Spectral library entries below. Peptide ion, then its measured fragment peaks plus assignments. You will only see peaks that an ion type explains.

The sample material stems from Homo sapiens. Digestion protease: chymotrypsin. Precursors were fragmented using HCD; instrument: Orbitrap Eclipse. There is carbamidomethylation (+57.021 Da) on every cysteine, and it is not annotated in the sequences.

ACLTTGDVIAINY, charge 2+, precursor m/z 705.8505
(136.075,95%) <immonium Y>
(182.081,85%) <y1>
(204.080,17%) <a2>
(232.075,63%) <b2>
(279.098,74%) <y2-NH3>
(296.124,100%) <y2>
(345.160,27%) <b3>
(719.304,32%) <b7>
(800.365,32%) <b8-H2O>
(818.374,48%) <b8>
(931.459,35%) <b9>
Match probability: 99%

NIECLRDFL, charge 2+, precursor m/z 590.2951
(120.081,52%) <immonium F>
(132.102,8%) <y1>
(200.139,67%) <a2>
(228.134,19%) <b2>
(261.160,14%) <y2-H2O>
(279.170,10%) <y2>
(442.204,8%) <b7-H2O++>
(550.296,6%) <y4>
(663.379,9%) <y5>
(823.412,28%) <y6>
(952.453,100%) <y7>
Match probability: 99%